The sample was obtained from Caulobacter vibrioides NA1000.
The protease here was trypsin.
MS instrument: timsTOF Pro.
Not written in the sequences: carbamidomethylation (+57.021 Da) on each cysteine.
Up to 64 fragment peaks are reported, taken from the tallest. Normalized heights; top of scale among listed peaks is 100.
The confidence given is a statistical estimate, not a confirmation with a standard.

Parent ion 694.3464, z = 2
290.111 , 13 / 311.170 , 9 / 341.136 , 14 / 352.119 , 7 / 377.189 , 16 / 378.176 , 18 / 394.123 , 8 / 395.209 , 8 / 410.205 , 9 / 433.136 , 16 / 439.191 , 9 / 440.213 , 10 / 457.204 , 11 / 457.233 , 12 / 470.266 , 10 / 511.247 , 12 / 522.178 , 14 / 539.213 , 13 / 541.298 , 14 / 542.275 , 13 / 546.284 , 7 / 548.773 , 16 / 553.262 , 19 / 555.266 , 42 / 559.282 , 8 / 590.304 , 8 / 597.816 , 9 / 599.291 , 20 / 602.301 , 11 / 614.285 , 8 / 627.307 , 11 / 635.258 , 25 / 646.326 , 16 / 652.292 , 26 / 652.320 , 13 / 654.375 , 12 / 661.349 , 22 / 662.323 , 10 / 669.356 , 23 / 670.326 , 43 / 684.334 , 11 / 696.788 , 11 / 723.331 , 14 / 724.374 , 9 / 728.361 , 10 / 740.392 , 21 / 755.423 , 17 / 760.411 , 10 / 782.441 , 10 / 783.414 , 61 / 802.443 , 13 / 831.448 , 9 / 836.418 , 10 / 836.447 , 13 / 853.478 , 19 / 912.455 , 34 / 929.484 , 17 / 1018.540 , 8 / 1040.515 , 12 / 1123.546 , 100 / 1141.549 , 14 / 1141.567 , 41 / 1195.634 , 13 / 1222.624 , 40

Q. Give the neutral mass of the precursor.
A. It is 1386.678 Da, since (m/z − 1.00728) × 2 gives that value.

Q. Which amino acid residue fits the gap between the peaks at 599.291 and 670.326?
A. The peaks are 71.035 apart, matching alanine (A) with residue mass 71.037.

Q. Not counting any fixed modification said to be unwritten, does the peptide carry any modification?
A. Nope.

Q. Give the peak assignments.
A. 395.21 b4, 542.28 b5 +F, 599.29 b6 +G, 670.33 b7 +A, 783.41 b8 +I, 912.46 b9 +E, 1040.52 b10 +Q, 1141.57 b11 +T, 377.19 b4-H2O, 652.32 b7-H2O, 1123.55 b11-H2O, 1222.62 b12-H2O, 755.42 a8

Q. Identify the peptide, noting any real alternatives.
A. GHSIFGAIEQTVE
Assignment confidence: high

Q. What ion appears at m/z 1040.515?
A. m/z 1040.515 corresponds to b10, i.e. the first 10 residues (GHSIFGAIEQ), charge 1+.